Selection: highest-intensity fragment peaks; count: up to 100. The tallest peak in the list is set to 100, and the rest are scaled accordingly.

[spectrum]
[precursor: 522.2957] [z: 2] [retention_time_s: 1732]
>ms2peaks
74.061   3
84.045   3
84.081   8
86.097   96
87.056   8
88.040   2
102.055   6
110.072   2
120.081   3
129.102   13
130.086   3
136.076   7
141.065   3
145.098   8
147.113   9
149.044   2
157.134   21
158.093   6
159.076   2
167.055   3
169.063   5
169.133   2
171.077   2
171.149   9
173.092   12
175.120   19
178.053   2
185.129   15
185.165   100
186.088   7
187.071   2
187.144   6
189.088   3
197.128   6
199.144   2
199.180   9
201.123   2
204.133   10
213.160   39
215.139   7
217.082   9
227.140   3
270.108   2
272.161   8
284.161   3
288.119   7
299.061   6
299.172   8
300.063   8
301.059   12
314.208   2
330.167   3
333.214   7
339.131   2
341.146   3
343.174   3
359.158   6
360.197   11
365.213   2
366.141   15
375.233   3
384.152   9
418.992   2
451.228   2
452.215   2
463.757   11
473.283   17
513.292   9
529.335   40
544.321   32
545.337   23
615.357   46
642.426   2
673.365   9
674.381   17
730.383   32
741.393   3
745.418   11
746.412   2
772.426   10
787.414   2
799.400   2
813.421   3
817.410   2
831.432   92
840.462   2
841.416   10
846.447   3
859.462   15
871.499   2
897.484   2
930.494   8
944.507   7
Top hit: VLTDAAINAR
P(correct): 0.99
Other possibilities: none close
PTMs: none
Molecular formula: C44H78N14O15
Mass error: -0.2 ppm
Intensity explained: 63%
Cleavages seen: 8 of 9
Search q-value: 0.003
Species: Frankia alni
Precursor neutral mass: 1042.577 Da
Identified fragments: 185.165: a2, 86.097: immonium L/I, 831.432: y8, 615.357: y6, 213.160: b2, 730.383: y7, 544.321: y5, 157.134: int. AI-CO, 175.120: y1, 473.283: y4, 185.129: int. AI, 360.197: y3, 463.757: y9-H2O 2+, 217.082: int. TD, 513.292: parent-H2O 2+, 87.056: immonium N, 299.172: int. AIN, 215.139: int. LT, 186.088: int. NA, 944.507: y9, 288.119: int. TDA, 187.144: int. LT-CO, 158.093: y1-NH3, 359.158: int. TDAA, 197.128: int. LT-H2O, 189.088: int. TD-CO, 343.174: y3-NH3, 813.421: y8-H2O, 330.167: int. LTD, 74.061: immonium T, 314.208: b3, 159.076: int. DA-CO, 270.108: int. TDA-H2O, 88.040: immonium D, 187.071: int. DA

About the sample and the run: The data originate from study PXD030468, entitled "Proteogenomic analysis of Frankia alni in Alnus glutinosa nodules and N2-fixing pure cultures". Species of origin: Frankia alni. Sample details: strain: ACN14a. Proteolytic enzyme: trypsin. These spectra were measured on Q Exactive HF.